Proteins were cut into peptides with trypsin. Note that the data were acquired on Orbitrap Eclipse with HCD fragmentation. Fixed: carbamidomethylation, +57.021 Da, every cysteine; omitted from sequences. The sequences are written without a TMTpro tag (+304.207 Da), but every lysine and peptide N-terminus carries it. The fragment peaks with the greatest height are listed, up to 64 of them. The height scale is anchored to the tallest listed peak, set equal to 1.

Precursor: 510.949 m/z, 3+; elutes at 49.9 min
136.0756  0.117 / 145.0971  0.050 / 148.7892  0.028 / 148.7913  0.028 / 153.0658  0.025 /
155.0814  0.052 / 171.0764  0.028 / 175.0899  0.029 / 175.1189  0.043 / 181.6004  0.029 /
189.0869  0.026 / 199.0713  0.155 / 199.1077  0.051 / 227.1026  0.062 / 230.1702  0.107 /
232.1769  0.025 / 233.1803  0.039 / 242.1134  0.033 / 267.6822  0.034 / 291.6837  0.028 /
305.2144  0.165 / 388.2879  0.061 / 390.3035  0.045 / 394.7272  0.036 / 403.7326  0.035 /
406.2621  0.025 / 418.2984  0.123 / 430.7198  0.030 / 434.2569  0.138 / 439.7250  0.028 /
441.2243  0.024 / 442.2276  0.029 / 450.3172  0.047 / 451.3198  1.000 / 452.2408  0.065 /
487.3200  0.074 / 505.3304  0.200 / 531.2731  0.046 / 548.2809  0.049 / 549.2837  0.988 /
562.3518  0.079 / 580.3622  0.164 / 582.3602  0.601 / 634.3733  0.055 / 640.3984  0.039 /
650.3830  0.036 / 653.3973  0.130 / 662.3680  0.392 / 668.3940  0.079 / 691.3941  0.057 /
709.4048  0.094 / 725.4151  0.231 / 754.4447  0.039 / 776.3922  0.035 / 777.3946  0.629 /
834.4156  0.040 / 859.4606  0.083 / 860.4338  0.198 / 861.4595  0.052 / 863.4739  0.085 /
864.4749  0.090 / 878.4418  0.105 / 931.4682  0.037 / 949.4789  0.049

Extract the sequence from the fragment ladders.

Precursor m/z 510.949, charge 3+, neutral mass 1529.825 Da.

Take water plus a proton (19.018) as the start and read the y series from the C-terminus:
y1 451.3198: +432.3020 = K(+304.21)
y2 582.3602: +131.0404 = M
y3 653.3973: +71.0371 = A
y4 754.4447: +101.0474 = T
From the last y ion up to MH+: 776.39 = unidentified residues

Series: b; read from: N-terminus; start: a proton (1.007):
b1 434.2569: +433.2496 = E with the terminal +304.21
b2 549.2837: +115.0268 = D
b3 662.3680: +113.0843 = L/I
b4 777.3946: +115.0266 = D
b5 878.4418: +101.0472 = T
b6 949.4789: +71.0371 = A
The last b ion falls 563.34 short of MH+ minus water, which corresponds to a gap that may be K(+304.21) + M (this step gives no order)

Match = EDIDTAMK, mass (calc.) = 1529.826 Da. The mass differences alone cannot distinguish L from I.

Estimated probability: 0.99
Peak labels:
y(2)^2+: 291.6837
cleaved tag: 305.2144
a(1): 406.2621
b(1): 434.2569
y(1): 451.3198
b(2)-H2O: 531.2731
b(2): 549.2837
y(2): 582.3602
a(3): 634.3733
y(3): 653.3973
b(3): 662.3680
y(4): 754.4447
b(4): 777.3946
b(5)-H2O: 860.4338
b(5): 878.4418
b(6)-H2O: 931.4682
b(6): 949.4789